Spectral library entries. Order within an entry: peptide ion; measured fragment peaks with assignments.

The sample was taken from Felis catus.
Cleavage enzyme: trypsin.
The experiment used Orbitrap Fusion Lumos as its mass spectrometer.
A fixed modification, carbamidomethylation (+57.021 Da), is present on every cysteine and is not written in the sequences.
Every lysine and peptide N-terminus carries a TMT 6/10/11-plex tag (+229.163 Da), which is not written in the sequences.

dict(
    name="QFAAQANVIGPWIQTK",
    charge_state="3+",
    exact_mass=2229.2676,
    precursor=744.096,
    mz_array=[110.071, 155.081, 159.091, 178.237, 183.149, 186.087, 195.112, 208.071, 211.144, 225.098, 230.170, 256.144, 282.181, 284.123, 284.139, 288.670, 308.196, 324.189, 332.703, 341.160, 358.228, 376.275, 379.233, 385.128, 388.218, 397.207, 423.737, 426.249, 477.323, 480.758, 501.301, 505.296, 530.292, 532.365, 576.333, 587.370, 588.355, 605.381, 631.324, 647.371, 671.788, 714.833, 718.465, 728.329, 775.429, 846.467, 860.895, 869.888, 904.544, 917.936, 926.425, 960.508, 1001.596, 1031.579, 1058.618, 1059.584, 1171.700, 1172.663, 1229.677, 1241.566, 1342.562, 1354.644, 1455.648, 1514.673],
    intensity_array=[1354, 1176, 1793, 1489, 1187, 941, 1073, 852, 1071, 5479, 3140, 1971, 1145, 5698, 2874, 1388, 2778, 2632, 1162, 2766, 1666, 5063, 3230, 2729, 2373, 963, 2212, 1305, 6021, 1100, 1069, 2345, 3582, 924, 5996, 1207, 1831, 9609, 2264, 6694, 3464, 963, 6470, 6978, 6680, 4521, 1466, 8618, 1493, 950, 2139, 10000, 4395, 1526, 6689, 4768, 2500, 3794, 1831, 2839, 1041, 2045, 2371, 2546],
    assignment=["", "internal GP", "immonium W", "", "", "internal AN", "", "", "", "", "cleaved tag", "internal PW-CO", "", "", "internal PW", "", "", "", "", "internal GPW", "b1+", "y1+", "", "", "", "", "", "", "y2+", "", "y6++", "b2+", "", "", "b3+", "y3-H2O+", "y3-NH3+", "y3+", "", "b4+", "", "", "y4+", "", "b5+", "b6+", "", "", "y5+", "", "", "b7+", "y6+", "a8+", "y7+", "b8+", "y8+", "b9+", "b10+", "", "", "", "", ""]
)
Reliability: 0.99

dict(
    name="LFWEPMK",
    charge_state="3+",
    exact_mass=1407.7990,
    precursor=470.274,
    mz_array=[102.055, 110.071, 120.080, 136.075, 146.566, 148.194, 148.202, 148.211, 148.219, 148.227, 148.246, 148.254, 148.262, 148.272, 148.279, 148.288, 148.296, 148.312, 156.269, 159.091, 165.149, 170.060, 171.076, 178.236, 187.260, 201.105, 225.556, 230.170, 244.072, 265.642, 290.204, 302.688, 305.160, 315.259, 324.707, 343.254, 372.246, 376.275, 402.158, 402.191, 462.327, 490.322, 494.271, 498.255, 507.316, 507.353, 516.553, 547.342, 559.342, 584.396, 604.368, 616.128, 625.311, 648.403, 651.731, 676.396, 696.351, 713.439, 715.403, 777.450, 805.442, 827.522, 915.795, 972.835],
    intensity_array=[2769, 2803, 2079, 1105, 675, 739, 831, 754, 1566, 2891, 4119, 2832, 1196, 883, 703, 786, 800, 739, 686, 3499, 673, 836, 953, 1816, 756, 1469, 684, 5518, 894, 690, 859, 5186, 1133, 2893, 1317, 7495, 1755, 9668, 868, 919, 3457, 9834, 2634, 1245, 10000, 936, 746, 1057, 1028, 1602, 9849, 832, 1098, 3679, 873, 5708, 1234, 1456, 959, 1190, 3030, 876, 1066, 970],
    assignment=["immonium E", "", "immonium F", "", "", "", "", "", "", "", "", "", "", "", "", "", "", "", "", "immonium W", "", "", "", "", "", "", "", "cleaved tag", "", "", "", "y3++", "", "a1+", "", "b1+", "", "y1+", "", "", "a2+", "b2+", "", "", "y2+", "", "", "", "", "", "y3+", "", "", "a3+", "", "b3+", "", "", "y4-H2O+", "a4+", "b4+", "", "", ""]
)
Reliability: 0.99

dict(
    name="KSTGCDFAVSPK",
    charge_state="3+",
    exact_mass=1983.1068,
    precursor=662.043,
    mz_array=[101.071, 103.016, 107.056, 107.416, 110.071, 110.340, 118.532, 131.571, 169.636, 178.238, 191.095, 199.115, 230.170, 237.168, 262.758, 272.171, 315.203, 367.665, 376.276, 450.059, 471.310, 473.328, 482.786, 518.307, 529.308, 550.568, 554.297, 560.361, 613.836, 627.832, 630.359, 647.363, 649.356, 659.429, 712.885, 730.465, 735.868, 747.391, 753.416, 756.400, 791.905, 856.928, 877.533, 913.496, 1325.691, 1335.898],
    intensity_array=[268, 326, 250, 271, 565, 240, 292, 287, 382, 1287, 363, 365, 2257, 806, 450, 870, 583, 464, 2075, 392, 512, 4224, 446, 589, 493, 451, 10000, 3198, 887, 4031, 486, 490, 725, 1407, 2466, 649, 624, 759, 518, 1321, 758, 693, 797, 2358, 508, 474],
    assignment=["", "", "", "", "", "", "", "", "", "", "", "", "cleaved tag", "y2++", "", "y3-NH3++", "", "", "y1+", "", "", "y2+", "", "", "", "", "b6++", "y3+", "", "b7++", "", "", "", "y4+", "b9++", "y5+", "", "b10-H2O++", "", "b10++", "", "", "y6+", "", "b8+", ""]
)
Reliability: 0.99

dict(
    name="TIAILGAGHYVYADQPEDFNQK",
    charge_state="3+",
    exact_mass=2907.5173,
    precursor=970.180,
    mz_array=[110.071, 116.509, 136.076, 167.092, 169.413, 178.240, 206.664, 230.170, 237.982, 304.651, 331.217, 336.442, 358.152, 376.276, 399.768, 504.334, 515.340, 518.329, 523.318, 532.327, 599.860, 613.858, 618.374, 628.422, 649.394, 663.392, 741.508, 744.919, 756.041, 765.445, 798.527, 837.959, 869.564, 880.473, 907.788, 916.083, 925.593, 926.585, 938.985, 948.884, 1096.551, 1106.565, 1217.606, 1234.622, 1583.743, 1613.437],
    intensity_array=[6011, 478, 521, 1326, 544, 1206, 642, 2678, 717, 766, 826, 710, 685, 1429, 1685, 1241, 2888, 6279, 715, 9868, 4373, 8354, 1104, 3965, 1356, 2510, 2316, 1238, 861, 2126, 3323, 2009, 2260, 1445, 807, 706, 782, 10000, 776, 1823, 820, 6133, 1851, 1215, 1010, 784],
    assignment=["immonium H", "", "immonium Y", "", "", "", "", "cleaved tag", "", "", "b1+", "", "internal GHY", "y1+", "", "y2+", "b3+", "", "b9-H2O++", "b9++", "", "b10++", "y3+", "b4+", "", "b11++", "b5+", "b12++", "", "y4+", "b6+", "b14++", "b7+", "y5+", "", "", "", "b8+", "", "", "", "y7+", "y8-NH3+", "y8+", "y11+", ""]
)
Reliability: 0.99

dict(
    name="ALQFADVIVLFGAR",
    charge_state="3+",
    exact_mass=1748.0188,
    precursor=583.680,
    mz_array=[101.071, 120.081, 136.076, 169.182, 175.119, 185.164, 195.436, 195.450, 213.160, 231.933, 240.952, 253.426, 271.679, 286.152, 301.206, 303.178, 315.166, 315.668, 334.139, 345.212, 380.733, 383.203, 397.201, 414.292, 433.220, 438.247, 450.247, 487.778, 514.357, 542.350, 563.331, 629.324, 662.399, 689.419, 756.237, 760.454, 775.483, 872.710, 874.475, 874.558, 875.482, 946.550, 974.551, 989.579],
    intensity_array=[208, 2313, 489, 323, 1013, 1051, 327, 433, 487, 411, 347, 406, 894, 889, 493, 1322, 511, 662, 688, 496, 499, 878, 790, 1152, 492, 450, 3528, 434, 529, 5503, 4351, 640, 6045, 2324, 429, 714, 4536, 481, 851, 620, 10000, 611, 3301, 1422],
    assignment=["immonium Q", "immonium F", "", "", "y1+", "internal VI-CO", "", "", "internal VI", "", "", "", "", "y3-NH3+", "b1+", "y3+", "", "", "internal FAD", "", "", "", "", "b2+", "y4-NH3+", "", "y4+", "", "a3+", "b3+", "y5+", "", "y6+", "b4+", "", "b5+", "y7+", "", "", "y8+", "b6+", "", "b7+", "y9+"]
)
Reliability: 0.99

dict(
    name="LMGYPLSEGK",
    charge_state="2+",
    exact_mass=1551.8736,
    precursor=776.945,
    mz_array=[110.071, 120.081, 135.589, 136.075, 148.195, 148.204, 148.212, 148.220, 148.229, 148.247, 148.256, 148.264, 148.273, 148.280, 148.313, 148.362, 150.894, 173.150, 178.239, 179.491, 192.217, 200.566, 216.098, 230.170, 248.180, 301.243, 303.177, 315.259, 319.890, 329.239, 343.255, 376.276, 433.298, 474.294, 515.318, 530.631, 531.318, 562.341, 585.355, 586.390, 612.366, 614.387, 622.372, 649.376, 656.427, 666.385, 684.427, 694.377, 745.930, 747.937, 749.455, 825.871, 859.509, 926.880, 931.493, 1023.583, 1079.585, 1210.635, 1211.634, 1395.744, 1397.746, 1398.765, 1400.169, 1447.680],
    intensity_array=[1418, 1049, 589, 892, 1014, 596, 786, 1911, 2708, 2996, 2399, 1246, 723, 684, 664, 581, 523, 1005, 879, 582, 561, 609, 694, 10000, 1516, 1425, 791, 1461, 705, 3855, 3782, 3014, 2096, 1897, 5441, 815, 2439, 1007, 861, 1392, 773, 8232, 759, 1613, 750, 1971, 1131, 2401, 854, 765, 2604, 809, 3047, 767, 1374, 813, 1349, 1142, 1166, 1821, 1532, 2125, 935, 921],
    assignment=["", "", "", "immonium Y", "", "", "", "", "", "", "", "", "", "", "", "", "", "", "", "", "", "", "", "cleaved tag", "", "", "", "a1+", "", "", "b1+", "y1+", "y2+", "b2+", "", "", "b3+", "y3+", "", "", "", "", "", "y4+", "", "a4+", "", "b4+", "", "", "", "", "y6+", "", "", "", "y8+", "y9+", "y9+ isotope", "", "", "", "", ""]
)
Reliability: 0.99